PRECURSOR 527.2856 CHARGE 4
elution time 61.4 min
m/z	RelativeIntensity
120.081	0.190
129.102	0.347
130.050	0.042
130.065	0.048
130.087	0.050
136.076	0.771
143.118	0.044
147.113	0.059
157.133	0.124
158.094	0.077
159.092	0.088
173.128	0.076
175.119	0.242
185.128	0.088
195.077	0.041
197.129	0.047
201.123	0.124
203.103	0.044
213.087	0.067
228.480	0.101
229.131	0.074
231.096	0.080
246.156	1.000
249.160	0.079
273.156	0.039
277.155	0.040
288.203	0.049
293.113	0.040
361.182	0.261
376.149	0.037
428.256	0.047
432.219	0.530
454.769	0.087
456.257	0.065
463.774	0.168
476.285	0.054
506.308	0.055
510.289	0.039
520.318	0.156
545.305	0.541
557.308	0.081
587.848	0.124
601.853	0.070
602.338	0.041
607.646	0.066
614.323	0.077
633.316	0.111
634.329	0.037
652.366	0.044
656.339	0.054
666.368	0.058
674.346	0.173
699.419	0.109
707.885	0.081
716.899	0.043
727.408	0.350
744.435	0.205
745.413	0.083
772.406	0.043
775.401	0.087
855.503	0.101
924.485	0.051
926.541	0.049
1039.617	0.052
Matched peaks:
175.119 y1
246.156 y2
361.182 y3
432.219 y4
545.305 y5
273.156 y5++
674.346 y6
775.401 y7
456.257 b4
557.308 b5
614.323 b6
727.408 b7
855.503 b8
428.256 b8++
926.541 b9
463.774 b9++
1039.617 b10
520.318 b10++
601.853 b11++
666.368 b12++
716.899 b13++
158.094 y1-NH3
229.131 y2-NH3
656.339 y6-H2O
454.769 b9-H2O++
707.885 b13-H2O++
772.406 b14-H2O++
699.419 a7
157.133 internal-AL-CO
185.128 internal-AL
203.103 internal-ET-CO
213.087 internal-ET-H2O
231.096 internal-ET
249.160 internal-LY-CO
277.155 internal-LY
293.113 internal-YE
476.285 internal-KALY
136.076 Y immonium
Suggested sequence: GRELTGLKALYETELADAR, confident, 99%
Modifications: none
Chemical formula: C91H152N26O31
Matched intensity: 73%
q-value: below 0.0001
From protein: Lamin-B1 (LMNB1, P20700)
Position in protein: 72-90

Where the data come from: Organism(s): Homo sapiens. Sample details: strain: HEK-293T; material: nuclear extract; extract: mNeonGreen-Trap immunoprecipitation. Proteolytic enzyme: trypsin. Spectra were recorded on Orbitrap Exploris 480 using HCD fragmentation.